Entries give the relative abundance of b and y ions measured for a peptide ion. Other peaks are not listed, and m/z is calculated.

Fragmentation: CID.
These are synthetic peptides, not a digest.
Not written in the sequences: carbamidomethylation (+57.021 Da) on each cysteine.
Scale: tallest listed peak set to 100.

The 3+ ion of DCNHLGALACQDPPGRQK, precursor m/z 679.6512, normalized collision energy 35
276.06; 1 = b(2)
293.18; 5 = y(5)(2+)
341.70; 100 = y(6)(2+)
441.20; 1 = b(8)(2+)
476.72; 2 = b(9)(2+)
488.29; 4 = y(4)
527.17; 2 = b(4)
543.26; 2 = y(9)(2+)
578.78; 1 = y(10)(2+)
585.35; 19 = y(5)
635.32; 4 = y(11)(2+)
640.25; 6 = b(5)
670.84; 8 = y(12)(2+)
682.40; 3 = y(6)
699.35; 10 = y(13)(2+)
755.89; 4 = y(14)(2+)
768.31; 3 = b(7)
797.43; 2 = y(7)
824.42; 5 = y(15)(2+)
881.39; 11 = b(8)
925.48; 1 = y(8)
952.43; 5 = b(9)
1240.52; 2 = b(11)
1355.55; 33 = b(12)

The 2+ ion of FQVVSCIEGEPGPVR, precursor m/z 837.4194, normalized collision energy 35
276.13; 9 = b(2)
371.24; 2 = y(3)
375.20; 10 = b(3)
428.26; 2 = y(4)
474.27; 6 = b(4)
525.31; 100 = y(5)
561.30; 2 = b(5)
654.36; 9 = y(6)
699.86; 4 = y(13)(2+)
711.38; 29 = y(7)
721.33; 3 = b(6)
953.51; 9 = y(9)
963.46; 12 = b(8)
1020.48; 5 = b(9)
1113.54; 12 = y(10)
1149.52; 53 = b(10)
1200.57; 36 = y(11)
1246.58; 1 = b(11)
1299.64; 18 = y(12)
1303.60; 2 = b(12)
1398.70; 11 = y(13)
1499.72; 3 = b(14)

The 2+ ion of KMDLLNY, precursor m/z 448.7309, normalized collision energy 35
182.08; 51 = y(1)
260.14; 4 = b(2)
296.12; 46 = y(2)
301.17; 4 = b(5)(2+)
358.19; 5 = b(6)(2+)
375.17; 7 = b(3)
409.21; 10 = y(3)
488.25; 19 = b(4)
522.29; 5 = y(4)
601.34; 77 = b(5)
637.32; 4 = y(5)
715.38; 100 = b(6)